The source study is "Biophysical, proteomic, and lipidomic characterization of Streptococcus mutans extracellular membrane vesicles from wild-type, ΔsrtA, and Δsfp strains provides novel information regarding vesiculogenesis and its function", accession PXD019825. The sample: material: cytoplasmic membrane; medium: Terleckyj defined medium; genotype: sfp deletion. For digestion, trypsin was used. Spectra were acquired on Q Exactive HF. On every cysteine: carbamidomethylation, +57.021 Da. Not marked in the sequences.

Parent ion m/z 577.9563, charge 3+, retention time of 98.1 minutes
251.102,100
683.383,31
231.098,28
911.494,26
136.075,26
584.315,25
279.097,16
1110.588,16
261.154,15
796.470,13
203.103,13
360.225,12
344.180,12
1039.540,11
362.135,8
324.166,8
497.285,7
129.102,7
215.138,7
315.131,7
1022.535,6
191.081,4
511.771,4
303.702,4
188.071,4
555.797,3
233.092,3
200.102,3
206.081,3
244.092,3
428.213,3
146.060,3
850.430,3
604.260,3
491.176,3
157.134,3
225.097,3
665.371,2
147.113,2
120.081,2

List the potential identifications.
DYTELAQDIVSHVGGK
Confidence: almost certain

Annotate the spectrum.
251.102 is a2; 683.383 is y7; 231.098 is int(TE); 911.494 is y9; 136.075 is Y immonium; 584.315 is y6; 279.097 is b2; 1110.588 is y11; 261.154 is y3; 796.470 is y8; 203.103 is int(TE-CO); 360.225 is y4; 344.180 is int(TEL); 362.135 is b3-H2O; 324.166 is int(VSH); 497.285 is y5; 129.102 is y1-H2O; 315.131 is int(AQD); 1022.535 is y10-NH3; 511.771 is y10-NH3(2+); 555.797 is y11(2+); 200.102 is int(AQ); 244.092 is int(QD); 428.213 is int(LAQD); 604.260 is b5-H2O; 491.176 is b4-H2O; 225.097 is int(SH); 665.371 is y7-H2O; 147.113 is y1

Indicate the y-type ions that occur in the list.
y1, y3, y4, y5, y6, y7, y8, y9 and y11.